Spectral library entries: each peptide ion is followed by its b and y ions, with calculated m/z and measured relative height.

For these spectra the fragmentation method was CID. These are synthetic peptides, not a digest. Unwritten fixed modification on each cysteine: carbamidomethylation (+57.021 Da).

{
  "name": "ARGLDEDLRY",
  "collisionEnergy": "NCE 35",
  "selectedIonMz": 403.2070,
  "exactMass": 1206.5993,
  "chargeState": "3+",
  "productMz": [143.09, 182.08, 199.63, 226.14, 228.15, 257.14, 283.65, 285.17, 321.66, 338.18, 348.17, 379.18, 398.25, 435.72, 451.27, 462.23, 490.74, 513.28, 566.29, 568.79, 642.32, 695.34, 757.35],
  "intensity": [20, 390, 10, 70, 50, 270, 250, 30, 520, 440, 220, 580, 80, 150, 810, 10, 30, 1000, 850, 40, 180, 100, 70],
  "annotation": ["b3++", "y1+", "b4++", "y3++", "b2+", "b5++", "y4++", "b3+", "b6++", "y2+", "y5++", "b7++", "b4+", "b8++", "y3+", "y7++", "y8++", "b5+", "y4+", "y9++", "b6+", "y5+", "b7+"]
}

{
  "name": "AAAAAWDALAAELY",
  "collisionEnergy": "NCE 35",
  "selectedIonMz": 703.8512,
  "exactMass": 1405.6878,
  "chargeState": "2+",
  "productMz": [285.16, 295.17, 356.19, 424.21, 495.24, 542.27, 566.28, 657.30, 679.37, 728.34, 750.40, 841.42, 865.43, 912.46, 983.49, 1051.51, 1112.54, 1122.55, 1193.58, 1225.62],
  "intensity": [42, 242, 84, 189, 179, 326, 295, 74, 126, 105, 53, 474, 337, 368, 558, 126, 1000, 63, 32, 536],
  "annotation": ["b4+", "y2+", "b5+", "y3+", "y4+", "b6+", "y5+", "b7+", "y6+", "b8+", "y7+", "b9+", "y8+", "b10+", "b11+", "y9+", "b12+", "y10+", "y11+", "b13+"]
}

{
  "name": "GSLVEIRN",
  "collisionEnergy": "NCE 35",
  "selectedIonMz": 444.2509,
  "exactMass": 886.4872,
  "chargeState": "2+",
  "productMz": [133.06, 145.06, 258.14, 289.16, 315.68, 357.21, 372.22, 378.22, 402.25, 415.74, 486.26, 531.29, 599.34, 630.36, 743.44, 755.44],
  "intensity": [80, 10, 130, 240, 40, 510, 350, 110, 340, 40, 200, 1000, 170, 480, 40, 510],
  "annotation": ["y1+", "b2+", "b3+", "y2+", "y5++", "b4+", "y6++", "b7++", "y3+", "y7++", "b5+", "y4+", "b6+", "y5+", "y6+", "b7+"]
}

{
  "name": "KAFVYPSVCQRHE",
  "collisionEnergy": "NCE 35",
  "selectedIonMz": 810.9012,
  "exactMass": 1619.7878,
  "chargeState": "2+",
  "productMz": [285.12, 347.21, 441.22, 446.28, 506.74, 569.28, 588.27, 609.34, 637.80, 668.85, 706.39, 711.34, 729.31, 737.37, 746.85, 793.42, 828.38, 892.49, 915.41, 1012.46, 1175.53, 1274.59, 1336.68, 1421.66, 1492.70],
  "intensity": [10, 20, 10, 70, 60, 10, 70, 250, 20, 20, 20, 130, 90, 150, 170, 40, 20, 40, 50, 1000, 360, 80, 20, 20, 10],
  "annotation": ["y2+", "b3+", "y3+", "b4+", "y8++", "y4+", "y9++", "b5+", "y10++", "b11++", "b6+", "y11++", "y5+", "b12++", "y12++", "b7+", "y6+", "b8+", "y7+", "y8+", "y9+", "y10+", "b11+", "y11+", "y12+"]
}

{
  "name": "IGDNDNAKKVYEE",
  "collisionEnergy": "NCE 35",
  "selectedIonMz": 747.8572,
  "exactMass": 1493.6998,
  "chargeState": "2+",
  "productMz": [277.10, 286.14, 400.18, 414.70, 433.73, 440.17, 478.74, 490.76, 515.21, 528.28, 539.23, 548.27, 605.29, 609.81, 629.25, 662.80, 667.33, 674.33, 691.32, 700.29, 795.42, 828.38, 866.46, 956.48, 980.50, 1055.55, 1095.53, 1209.57, 1218.61, 1347.65],
  "intensity": [40, 20, 20, 20, 10, 150, 20, 70, 200, 90, 60, 40, 870, 440, 50, 320, 330, 1000, 570, 80, 160, 180, 140, 270, 300, 520, 80, 30, 270, 10],
  "annotation": ["y2+", "b3+", "b4+", "b8++", "y7++", "y3+", "b9++", "y8++", "b5+", "b10++", "y4+", "y9++", "y10++", "b11++", "b6+", "y11++", "y5+", "b12++", "y12++", "b7+", "y6+", "b8+", "y7+", "b9+", "y8+", "b10+", "y9+", "y10+", "b11+", "b12+"]
}

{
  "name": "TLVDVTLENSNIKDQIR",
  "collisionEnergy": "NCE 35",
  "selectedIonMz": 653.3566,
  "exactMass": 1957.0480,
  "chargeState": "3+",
  "productMz": [215.14, 314.21, 429.23, 528.30, 544.30, 608.82, 629.35, 665.36, 715.88, 742.43, 765.42, 822.93, 872.47],
  "intensity": [60, 30, 30, 30, 30, 90, 10, 70, 260, 10, 90, 400, 1000],
  "annotation": ["b2+", "b3+", "b4+", "b5+", "y9++", "y10++", "b6+", "y11++", "y12++", "b7+", "y13++", "y14++", "y15++"]
}

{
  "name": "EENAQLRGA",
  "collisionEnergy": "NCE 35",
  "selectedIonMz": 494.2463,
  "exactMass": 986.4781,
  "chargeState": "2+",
  "productMz": [147.08, 259.09, 303.18, 365.20, 373.14, 416.26, 421.21, 429.73, 444.17, 449.72, 544.32, 572.23, 615.36, 685.32, 729.40, 841.42],
  "intensity": [70, 70, 870, 170, 30, 1000, 120, 10, 60, 120, 620, 50, 150, 50, 210, 50],
  "annotation": ["y2+", "b2+", "y3+", "y7++", "b3+", "y4+", "b7++", "y8++", "b4+", "b8++", "y5+", "b5+", "y6+", "b6+", "y7+", "b7+"]
}

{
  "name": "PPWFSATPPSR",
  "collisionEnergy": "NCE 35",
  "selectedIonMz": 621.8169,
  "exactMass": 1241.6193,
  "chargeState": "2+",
  "productMz": [195.11, 314.67, 359.20, 381.19, 431.72, 456.26, 524.76, 528.26, 557.30, 573.29, 615.29, 628.34, 686.33, 715.37, 787.38, 862.44, 884.43, 1048.52, 1068.51, 1145.57],
  "intensity": [10, 20, 40, 170, 30, 890, 40, 230, 440, 890, 60, 210, 90, 980, 310, 1000, 20, 410, 60, 210],
  "annotation": ["b2+", "y6++", "y3+", "b3+", "y8++", "y4+", "y9++", "b4+", "y5+", "y10++", "b5+", "y6+", "b6+", "y7+", "b7+", "y8+", "b8+", "y9+", "b10+", "y10+"]
}

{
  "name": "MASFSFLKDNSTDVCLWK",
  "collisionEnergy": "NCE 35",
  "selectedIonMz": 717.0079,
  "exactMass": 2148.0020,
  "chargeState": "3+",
  "productMz": [290.12, 333.19, 353.19, 437.19, 446.28, 456.74, 461.23, 504.74, 514.25, 524.22, 561.77, 571.27, 606.31, 614.79, 619.28, 665.31, 671.29, 683.33, 705.38, 722.82, 739.87, 772.36, 784.37, 813.40, 820.40, 852.37, 856.92, 908.92, 912.46, 921.45, 930.45, 973.97, 1001.96, 1008.48, 1009.49, 1027.49, 1122.52, 1141.53, 1228.57, 1237.55],
  "intensity": [30, 40, 20, 20, 20, 10, 20, 20, 20, 30, 20, 70, 110, 60, 40, 60, 70, 170, 860, 10, 80, 60, 40, 250, 160, 30, 430, 50, 80, 170, 250, 1000, 80, 50, 270, 20, 20, 20, 20, 10],
  "annotation": ["b3+", "y2+", "y5++", "b4+", "y3+", "b8++", "y7++", "y8++", "b9++", "b5+", "y9++", "b10++", "y4+", "b11++", "y10++", "b12++", "b6+", "y11++", "y5+", "b13++", "y12++", "b14++", "b7+", "y13++", "y6+", "b15++", "y14++", "b16++", "b8+", "y7+", "y15++", "y16++", "b17++", "y8+", "y17++", "b9+", "y9+", "b10+", "b11+", "y10+"]
}

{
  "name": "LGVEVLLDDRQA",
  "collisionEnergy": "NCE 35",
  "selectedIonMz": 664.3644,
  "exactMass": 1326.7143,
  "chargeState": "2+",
  "productMz": [218.11, 270.18, 374.21, 399.22, 465.26, 489.24, 498.29, 529.78, 555.81, 579.31, 604.27, 607.82, 611.38, 619.84, 717.35, 724.46, 830.44, 839.49, 929.51, 954.51, 1058.55, 1110.62, 1214.64],
  "intensity": [30, 40, 100, 140, 10, 330, 320, 20, 130, 60, 870, 60, 760, 350, 1000, 370, 1000, 180, 340, 100, 170, 280, 10],
  "annotation": ["y2+", "b3+", "y3+", "b4+", "y8++", "y4+", "b5+", "y9++", "b10++", "y10++", "y5+", "y11++", "b6+", "b11++", "y6+", "b7+", "y7+", "b8+", "y8+", "b9+", "y9+", "b10+", "y11+"]
}

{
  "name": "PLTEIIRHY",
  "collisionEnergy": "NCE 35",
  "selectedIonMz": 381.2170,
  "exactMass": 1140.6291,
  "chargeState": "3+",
  "productMz": [182.08, 211.14, 294.67, 312.19, 319.14, 351.21, 412.26, 415.73, 441.23, 466.25, 475.24, 480.78, 522.80, 554.32, 588.33, 701.41, 823.50, 830.45],
  "intensity": [170, 120, 50, 30, 40, 310, 80, 50, 140, 1000, 140, 290, 580, 50, 140, 80, 50, 30],
  "annotation": ["y1+", "b2+", "y4++", "b3+", "y2+", "y5++", "b7++", "y6++", "b4+", "y7++", "y3+", "b8++", "y8++", "b5+", "y4+", "y5+", "b7+", "y6+"]
}

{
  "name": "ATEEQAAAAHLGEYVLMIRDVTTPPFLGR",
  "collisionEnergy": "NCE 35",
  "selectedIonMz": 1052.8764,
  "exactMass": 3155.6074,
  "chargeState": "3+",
  "productMz": [394.23, 431.18, 444.75, 551.80, 559.24, 575.78, 589.35, 629.85, 630.27, 640.30, 686.40, 701.31, 751.91, 771.37, 772.35, 787.45, 808.45, 827.91, 843.38, 857.99, 888.49, 893.43, 939.52, 949.97, 980.44, 987.56, 1004.04, 1028.02, 1032.55, 1085.53, 1089.09, 1093.53, 1102.59, 1135.07, 1150.55, 1157.62, 1185.59, 1193.14, 1228.66, 1236.12, 1258.69, 1264.18, 1279.59, 1284.64, 1299.70, 1333.17, 1363.73, 1371.77, 1406.70, 1428.25, 1442.65, 1463.24, 1491.76, 1492.77, 1541.72, 1654.81, 1785.85],
  "intensity": [10, 20, 10, 30, 30, 10, 10, 20, 80, 20, 130, 60, 30, 50, 110, 40, 80, 20, 90, 70, 60, 20, 40, 40, 130, 120, 70, 90, 710, 30, 440, 140, 50, 50, 150, 1000, 590, 890, 820, 40, 30, 820, 50, 20, 500, 30, 160, 130, 20, 80, 40, 20, 60, 60, 30, 20, 10],
  "annotation": ["y7++", "b4+", "y8++", "y10++", "b5+", "b12++", "y5+", "y11++", "b6+", "b13++", "y6+", "b7+", "y13++", "b15++", "b8+", "y7+", "y14++", "b16++", "b9+", "y15++", "y8+", "b17++", "y16++", "b18++", "b10+", "y9+", "y17++", "b19++", "y18++", "b20++", "y19++", "b11+", "y10+", "b21++", "b12+", "y20++", "b22++", "y21++", "y22++", "b23++", "y11+", "y23++", "b13+", "b24++", "y24++", "b25++", "y25++", "y12+", "b26++", "y26++", "b14+", "b27++", "b28++", "y27++", "b15+", "b16+", "b17+"]
}